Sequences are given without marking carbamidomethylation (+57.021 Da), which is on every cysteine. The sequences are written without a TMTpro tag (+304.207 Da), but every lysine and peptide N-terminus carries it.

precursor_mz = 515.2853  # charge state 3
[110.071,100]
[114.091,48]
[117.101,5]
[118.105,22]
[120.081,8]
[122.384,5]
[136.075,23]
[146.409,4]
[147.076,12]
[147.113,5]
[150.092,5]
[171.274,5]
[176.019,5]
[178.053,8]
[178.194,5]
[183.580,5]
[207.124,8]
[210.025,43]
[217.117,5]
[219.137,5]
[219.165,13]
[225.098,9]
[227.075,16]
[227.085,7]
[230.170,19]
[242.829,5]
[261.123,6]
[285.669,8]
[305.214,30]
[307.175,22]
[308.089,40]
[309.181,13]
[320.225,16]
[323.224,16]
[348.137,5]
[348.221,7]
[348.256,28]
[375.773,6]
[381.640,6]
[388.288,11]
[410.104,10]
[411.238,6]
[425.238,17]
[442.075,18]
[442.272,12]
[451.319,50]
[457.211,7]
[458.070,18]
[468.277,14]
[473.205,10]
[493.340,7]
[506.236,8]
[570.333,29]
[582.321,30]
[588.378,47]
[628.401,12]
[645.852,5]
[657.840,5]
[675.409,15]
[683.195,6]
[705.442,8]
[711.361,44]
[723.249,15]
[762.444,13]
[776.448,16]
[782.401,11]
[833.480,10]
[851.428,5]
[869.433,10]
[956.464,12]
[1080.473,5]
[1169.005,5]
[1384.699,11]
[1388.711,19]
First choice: YNEASSHK
How sure: 99%
Modifications: only the fixed ones
Molecular formula: C55[13C]14H108N14[15N]4O21
Intensity explained: 37%
Bonds covered: 7 of 7
Source protein: Tubulin beta-3 chain (Tubb3, Q4QRB4)
Protein's organism: Rattus norvegicus
Measured neutral mass: 1542.834 Da
Order taken from the database: none
Identified fragments: imm(H) at 110.071; imm(Y) at 136.075; cleaved tag at 305.214; y1 at 451.319; b1 at 468.277; b2 at 582.321; y2 at 588.378; y3 at 675.409; b3 at 711.361; y4 at 762.444; b4 at 782.401; y5 at 833.480; b5-H2O at 851.428; b5 at 869.433; b6 at 956.464

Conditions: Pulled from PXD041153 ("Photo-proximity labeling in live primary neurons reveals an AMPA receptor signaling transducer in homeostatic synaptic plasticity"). The analysed material came from Rattus norvegicus. Photo-proximity labeling with antibody-conjugated flavin photocatalysts was used in live primary rat neurons to biotinylate and recover proteins near the GluA1 subunit of AMPA receptors. Enriched proteins were quantified by TMT multiplexed proteomics to find interactors, leading to a calcium sensor involved in homeostatic plasticity. Antibody-directed photo-proximity biotinylation in live neurons, streptavidin enrichment, digestion, TMT labelling and fractionation; nanoLC C18 120 min gradient on Orbitrap Exploris 480 with FAIMS (-50/-57/-64 V), positive DDA, HCD. The sample: material: primary neurons. Proteins were subjected to digestion with trypsin. The data come from Orbitrap Exploris 480. Fragment peaks have been charge-reduced to 1+ wherever their charge could be determined.